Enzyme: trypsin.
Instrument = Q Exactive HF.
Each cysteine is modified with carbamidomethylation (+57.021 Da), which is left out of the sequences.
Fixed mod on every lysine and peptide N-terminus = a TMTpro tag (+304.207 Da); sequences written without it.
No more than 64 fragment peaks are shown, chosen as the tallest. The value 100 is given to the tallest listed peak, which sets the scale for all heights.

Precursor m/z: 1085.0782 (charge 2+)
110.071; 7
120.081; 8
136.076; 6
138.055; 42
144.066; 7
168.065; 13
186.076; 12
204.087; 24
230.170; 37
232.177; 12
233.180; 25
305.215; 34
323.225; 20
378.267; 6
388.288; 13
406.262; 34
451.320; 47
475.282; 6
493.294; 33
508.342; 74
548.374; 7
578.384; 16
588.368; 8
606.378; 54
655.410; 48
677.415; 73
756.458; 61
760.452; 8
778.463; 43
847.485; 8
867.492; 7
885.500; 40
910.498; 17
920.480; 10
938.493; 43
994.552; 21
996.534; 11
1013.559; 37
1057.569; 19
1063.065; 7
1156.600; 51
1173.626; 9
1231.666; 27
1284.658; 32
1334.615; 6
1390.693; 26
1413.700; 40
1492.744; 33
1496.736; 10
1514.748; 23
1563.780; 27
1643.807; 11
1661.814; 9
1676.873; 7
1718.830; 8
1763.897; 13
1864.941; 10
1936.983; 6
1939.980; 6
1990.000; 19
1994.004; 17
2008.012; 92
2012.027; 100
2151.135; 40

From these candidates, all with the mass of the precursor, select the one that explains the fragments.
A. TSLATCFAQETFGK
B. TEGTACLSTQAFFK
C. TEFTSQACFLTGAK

TSLATCFAQETFGK, candidate A. b and y ion matches: 23 for A, 4 for B and 4 for C.

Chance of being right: 99%
Fragment matches:
  120.08 Imm-F
  305.22 tag ion
  378.27 a1
  406.26 b1
  451.32 y1
  475.28 b2-H2O
  493.29 b2
  508.34 y2
  578.38 a3
  588.37 b3-H2O
  606.38 b3
  655.41 y3
  677.42 b4
  756.46 y4
  760.45 b5-H2O
  778.46 b5
  867.49 y5-H2O
  885.50 y5
  910.50 a6
  920.48 b6-H2O
  938.49 b6
  996.53 y6-NH3
  1013.56 y6
  1156.60 b8
  1231.67 y8
  1284.66 b9
  1413.70 b10
  1492.74 y10
  1496.74 b11-H2O
  1514.75 b11
  1563.78 y11
  1643.81 b12-H2O
  1661.81 b12
  1676.87 y12
  1718.83 b13
  1763.90 y13